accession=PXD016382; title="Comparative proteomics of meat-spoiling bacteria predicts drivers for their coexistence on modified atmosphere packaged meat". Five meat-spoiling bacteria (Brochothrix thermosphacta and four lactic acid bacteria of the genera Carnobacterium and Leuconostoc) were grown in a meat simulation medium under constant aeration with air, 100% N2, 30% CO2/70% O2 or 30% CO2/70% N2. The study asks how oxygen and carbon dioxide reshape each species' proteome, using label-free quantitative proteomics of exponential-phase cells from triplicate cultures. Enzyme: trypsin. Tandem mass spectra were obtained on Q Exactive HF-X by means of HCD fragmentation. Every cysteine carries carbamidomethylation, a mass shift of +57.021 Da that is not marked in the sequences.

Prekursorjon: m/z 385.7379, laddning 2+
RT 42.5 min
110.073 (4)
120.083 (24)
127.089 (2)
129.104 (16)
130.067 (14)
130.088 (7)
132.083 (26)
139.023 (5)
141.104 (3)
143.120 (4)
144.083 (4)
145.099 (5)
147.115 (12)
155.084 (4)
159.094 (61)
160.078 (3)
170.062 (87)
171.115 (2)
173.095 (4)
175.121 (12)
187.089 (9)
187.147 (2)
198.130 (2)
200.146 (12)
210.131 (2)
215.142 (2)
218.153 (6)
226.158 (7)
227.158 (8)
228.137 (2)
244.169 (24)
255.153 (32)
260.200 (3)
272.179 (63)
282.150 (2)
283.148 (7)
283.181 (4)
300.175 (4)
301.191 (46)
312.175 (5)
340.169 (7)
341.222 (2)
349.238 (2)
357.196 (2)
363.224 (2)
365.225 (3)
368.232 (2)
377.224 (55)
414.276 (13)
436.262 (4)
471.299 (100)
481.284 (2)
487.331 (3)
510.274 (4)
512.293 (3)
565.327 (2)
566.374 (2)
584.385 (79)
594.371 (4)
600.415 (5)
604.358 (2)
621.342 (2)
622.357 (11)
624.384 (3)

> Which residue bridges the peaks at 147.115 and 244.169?
A gap of 97.054 fits proline (P), residue mass 97.053.

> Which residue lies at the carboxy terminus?
It is lysine (K).

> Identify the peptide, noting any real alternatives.
WIGIGPK (99%)

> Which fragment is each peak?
{"471.299": "y5", "584.385": "y6", "272.179": "a2", "159.094": "W immonium", "377.224": "prec-17(2+)", "301.191": "y3", "244.169": "y2", "129.104": "y1-18", "414.276": "y4", "147.115": "y1", "130.088": "y1-17", "226.158": "y2-18", "300.175": "b2", "155.084": "int. GP", "143.120": "int. IG-28", "283.181": "y3-18", "127.089": "int. GP-28", "341.222": "int. IGIG", "171.115": "int. IG", "357.196": "b3", "228.137": "int. GIG"}

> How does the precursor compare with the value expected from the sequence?
m/z calculated: 385.7316. Resulting error: +16.3 ppm.

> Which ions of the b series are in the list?
b2 and b3.

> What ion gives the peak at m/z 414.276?
Peak at m/z 414.276, assigned y4: the last 4 residues (IGPK), charge 1+.